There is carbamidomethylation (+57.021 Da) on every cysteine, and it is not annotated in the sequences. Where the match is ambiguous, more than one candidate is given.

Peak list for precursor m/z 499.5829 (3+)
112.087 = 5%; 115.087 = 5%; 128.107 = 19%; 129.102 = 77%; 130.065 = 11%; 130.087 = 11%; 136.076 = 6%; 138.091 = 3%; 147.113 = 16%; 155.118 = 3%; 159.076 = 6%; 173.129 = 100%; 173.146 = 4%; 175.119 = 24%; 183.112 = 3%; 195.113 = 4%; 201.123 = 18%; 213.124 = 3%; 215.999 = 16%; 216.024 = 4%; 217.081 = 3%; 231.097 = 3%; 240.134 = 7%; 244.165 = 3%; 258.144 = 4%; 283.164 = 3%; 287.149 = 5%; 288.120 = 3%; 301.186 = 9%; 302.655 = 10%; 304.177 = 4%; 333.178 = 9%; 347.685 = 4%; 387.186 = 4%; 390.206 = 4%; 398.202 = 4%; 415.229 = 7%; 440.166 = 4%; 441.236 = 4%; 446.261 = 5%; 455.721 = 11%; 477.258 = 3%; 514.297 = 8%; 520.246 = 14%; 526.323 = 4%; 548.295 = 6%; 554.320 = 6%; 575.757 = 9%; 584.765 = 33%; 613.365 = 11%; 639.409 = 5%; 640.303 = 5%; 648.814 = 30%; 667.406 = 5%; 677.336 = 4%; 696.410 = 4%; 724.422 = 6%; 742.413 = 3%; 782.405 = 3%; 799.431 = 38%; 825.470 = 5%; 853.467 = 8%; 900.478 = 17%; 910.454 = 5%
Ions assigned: 175.119 y1, 283.164 y4^2+, 347.685 y5^2+, 455.721 y7^2+, 520.246 y8^2+, 584.765 y9^2+, 648.814 y10^2+, 201.123 b2, 477.258 y3-NH3, 548.295 y4-NH3, 677.336 y5-NH3, 575.757 y9-H2O^2+, 640.303 y10-NH3^2+, 183.112 b2-H2O, 441.236 b4-NH3, 173.129 a2, 217.081 internal ES, 112.087 Imm-R-NH3, 136.076 Imm-Y
Rank 1: SLKEESEEAYRR 99%
Chemical formula: C62H101N19O24 | Monoisotopic mass: 1495.7267 Da | Matched intensity: 42% | Backbone bonds with an ion: 7 of 11 | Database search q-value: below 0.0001 | From protein: Large ribosomal subunit protein uL18 (EmuJ_000217700, A0A087W1E5) | Protein's organism: Echinococcus multilocularis | Residues the ladder does not order: S1-L2, S6-E7, A9-R11
Likely co-fragmented peptide: VTGEVVNGPK, charge 2, m/z 500.28; its peaks: 147.113 y1, 244.165 y2, 258.144 b3, 301.186 y3, 387.186 b4, 415.229 y4, 514.297 y5, 613.365 y6, 742.413 y7, 799.431 y8, 900.478 y9

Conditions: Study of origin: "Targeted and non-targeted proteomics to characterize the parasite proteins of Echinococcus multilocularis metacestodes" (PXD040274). Material from Echinococcus multilocularis was analysed. Recorded for this sample: material: metacestode vesicle tissue; method: nanoLC C18, Q Exactive, data-dependent label-free. Digest: trypsin. Fragmentation by HCD.